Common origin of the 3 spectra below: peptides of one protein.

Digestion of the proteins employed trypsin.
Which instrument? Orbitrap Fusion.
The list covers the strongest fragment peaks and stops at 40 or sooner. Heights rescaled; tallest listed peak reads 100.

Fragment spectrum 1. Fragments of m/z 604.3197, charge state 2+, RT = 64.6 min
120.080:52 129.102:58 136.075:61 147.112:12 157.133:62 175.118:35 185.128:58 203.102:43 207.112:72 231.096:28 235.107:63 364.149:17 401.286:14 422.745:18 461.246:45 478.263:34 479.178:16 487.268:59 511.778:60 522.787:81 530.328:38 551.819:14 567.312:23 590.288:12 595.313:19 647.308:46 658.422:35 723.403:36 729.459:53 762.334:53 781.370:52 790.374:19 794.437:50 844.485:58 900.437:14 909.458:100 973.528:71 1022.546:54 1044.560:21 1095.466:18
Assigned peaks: [(175.12, "y1+ +R"), (401.29, "y3+ +LL"), (530.33, "y4+ +E"), (658.42, "y5+ +K"), (729.46, "y6+ +A"), (844.49, "y7+ +D"), (422.75, "y7++"), (973.53, "y8+ +E"), (487.27, "y8++"), (1044.56, "y9+ +A"), (522.79, "y9++"), (235.11, "b2+ +YA"), (364.15, "b3+ +E"), (479.18, "b4+ +D"), (478.26, "y8-H2O++"), (207.11, "a2+"), (595.31, "precursor-H2O++"), (136.08, "Y immonium")]
Best candidate: YAEDAKELLR - very high

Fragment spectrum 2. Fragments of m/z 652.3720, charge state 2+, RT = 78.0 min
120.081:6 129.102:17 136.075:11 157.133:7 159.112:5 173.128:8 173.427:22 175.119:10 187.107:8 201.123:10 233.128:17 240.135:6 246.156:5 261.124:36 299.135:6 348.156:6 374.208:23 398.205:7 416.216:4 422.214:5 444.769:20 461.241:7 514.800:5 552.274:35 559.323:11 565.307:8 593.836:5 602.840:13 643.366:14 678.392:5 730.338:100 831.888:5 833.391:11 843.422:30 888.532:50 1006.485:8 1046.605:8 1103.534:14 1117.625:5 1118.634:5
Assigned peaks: [(175.12, "y1+ +R"), (565.31, "y4+ +KFD"), (678.39, "y5+ +I"), (888.53, "y7+ +PL"), (444.77, "y7++"), (1046.61, "y9+ +GT"), (1117.63, "y10+ +A"), (559.32, "y10++"), (602.84, "y11++ +S"), (187.11, "b2+ +VS"), (416.22, "b5+ +AGT"), (514.80, "y9-H2O++"), (593.84, "y11-H2O++"), (240.14, "b3-H2O+"), (398.21, "b5-H2O+"), (159.11, "a2+"), (643.37, "precursor-H2O++"), (120.08, "F immonium"), (1118.63, "y10+ 13C")]
Best candidate: VSAGTPLIKFDR - very high

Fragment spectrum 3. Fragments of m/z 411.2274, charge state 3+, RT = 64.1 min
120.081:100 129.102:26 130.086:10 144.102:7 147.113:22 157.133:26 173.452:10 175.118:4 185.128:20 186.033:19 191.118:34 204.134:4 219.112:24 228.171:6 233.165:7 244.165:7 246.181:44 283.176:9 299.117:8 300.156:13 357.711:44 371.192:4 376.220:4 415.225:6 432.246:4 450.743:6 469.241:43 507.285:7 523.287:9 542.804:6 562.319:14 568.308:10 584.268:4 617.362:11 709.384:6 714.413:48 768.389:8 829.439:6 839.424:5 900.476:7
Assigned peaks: [(147.11, "y1+ +K"), (246.18, "y2+ +V"), (432.25, "y4+ +AD"), (617.36, "y6+ +GK"), (714.41, "y7+ +P"), (357.71, "y7++"), (829.44, "y8+ +D"), (415.23, "y8++"), (900.48, "y9+ +A"), (450.74, "y9++"), (507.29, "y10++ +L"), (542.80, "y11++ +A"), (219.11, "b2+ +FA"), (129.10, "y1-H2O+"), (130.09, "y1-NH3+"), (228.17, "y2-H2O+"), (191.12, "a2+"), (157.13, "int AL-CO"), (185.13, "int AL"), (283.18, "int PGK"), (300.16, "int LAD"), (371.19, "int ALAD"), (469.24, "int PGKAD"), (568.31, "int PGKADV"), (120.08, "F immonium")]
Best candidate: FALADPGKADVK - very high

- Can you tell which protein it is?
  PTS system trehalose-specific IIBC component (treP, C0CXU8, [Clostridium] asparagiforme).

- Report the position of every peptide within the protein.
  YAEDAKELLR (4-13), FALADPGKADVK (33-44), VSAGTPLIKFDR (605-616).

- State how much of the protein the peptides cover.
  Coverage 5% (34/660 residues).